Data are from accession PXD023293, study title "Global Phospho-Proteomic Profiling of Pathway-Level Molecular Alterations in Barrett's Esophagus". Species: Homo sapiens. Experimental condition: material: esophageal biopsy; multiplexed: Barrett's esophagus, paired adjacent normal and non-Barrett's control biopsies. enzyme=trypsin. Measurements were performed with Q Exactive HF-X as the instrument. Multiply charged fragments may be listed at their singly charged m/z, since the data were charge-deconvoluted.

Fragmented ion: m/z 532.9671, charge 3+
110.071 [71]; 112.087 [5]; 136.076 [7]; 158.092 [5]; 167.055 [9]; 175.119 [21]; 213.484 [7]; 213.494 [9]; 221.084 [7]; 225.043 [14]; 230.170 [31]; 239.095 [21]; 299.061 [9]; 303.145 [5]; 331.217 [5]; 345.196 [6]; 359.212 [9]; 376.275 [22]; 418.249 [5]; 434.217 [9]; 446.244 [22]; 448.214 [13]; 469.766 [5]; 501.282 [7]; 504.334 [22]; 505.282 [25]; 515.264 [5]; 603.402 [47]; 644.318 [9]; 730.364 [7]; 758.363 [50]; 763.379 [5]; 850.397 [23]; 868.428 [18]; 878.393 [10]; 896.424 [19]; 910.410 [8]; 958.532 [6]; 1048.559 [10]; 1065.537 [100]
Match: (tmt)-DQNGNHVVQK(tmt) - confident, 99%
Bond coverage: 7 of 9
Precursor neutral mass: 1595.879 Da
Residues the ladder does not order: Q2-G4
Ions assigned:
110.071 [71] = imm. H; 112.087 [5] = ?; 136.076 [7] = ?; 158.092 [5] = ?; 167.055 [9] = ?; 175.119 [21] = ?; 213.484 [7] = ?; 213.494 [9] = ?; 221.084 [7] = ?; 225.043 [14] = ?; 230.170 [31] = whole tag; 239.095 [21] = ?; 299.061 [9] = ?; 303.145 [5] = ?; 331.217 [5] = ?; 345.196 [6] = b1; 359.212 [9] = ?; 376.275 [22] = y1; 418.249 [5] = ?; 434.217 [9] = ?; 446.244 [22] = ?; 448.214 [13] = b6(2+); 469.766 [5] = ?; 501.282 [7] = ?; 504.334 [22] = y2; 505.282 [25] = ?; 515.264 [5] = ?; 603.402 [47] = y3; 644.318 [9] = b4; 730.364 [7] = a5; 758.363 [50] = b5; 763.379 [5] = ?; 850.397 [23] = ?; 868.428 [18] = ?; 878.393 [10] = b6-NH3; 896.424 [19] = ?; 910.410 [8] = ?; 958.532 [6] = ?; 1048.559 [10] = ?; 1065.537 [100] = ?